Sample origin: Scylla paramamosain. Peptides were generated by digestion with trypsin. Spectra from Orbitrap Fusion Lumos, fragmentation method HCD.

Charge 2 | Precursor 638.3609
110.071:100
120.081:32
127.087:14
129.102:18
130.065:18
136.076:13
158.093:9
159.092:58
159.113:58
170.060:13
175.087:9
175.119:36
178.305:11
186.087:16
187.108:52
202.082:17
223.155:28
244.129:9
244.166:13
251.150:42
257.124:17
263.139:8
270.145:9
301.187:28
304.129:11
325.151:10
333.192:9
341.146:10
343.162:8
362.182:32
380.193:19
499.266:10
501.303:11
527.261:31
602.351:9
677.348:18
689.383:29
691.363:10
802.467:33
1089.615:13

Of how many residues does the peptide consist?
13 residues in total.

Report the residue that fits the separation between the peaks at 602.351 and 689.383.
With a residue mass of 87.032, serine (S) matches the gap of 87.032.

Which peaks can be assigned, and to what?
{"244.166": "y(2)", "301.187": "y(3)", "501.303": "y(5)", "602.351": "y(6)", "689.383": "y(7)", "802.467": "y(8)", "1089.615": "y(11)", "187.108": "b(2)", "129.102": "y(1)-18", "343.162": "b(4)-18", "159.113": "a(2)"}

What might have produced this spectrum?
  SVSSILSTSLGPK, probability 99%

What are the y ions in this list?
y2, y3, y5, y6, y7, y8 and y11.

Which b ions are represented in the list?
b2.

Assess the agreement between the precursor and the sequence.
m/z (calc) = 638.3614; error = -0.7 ppm.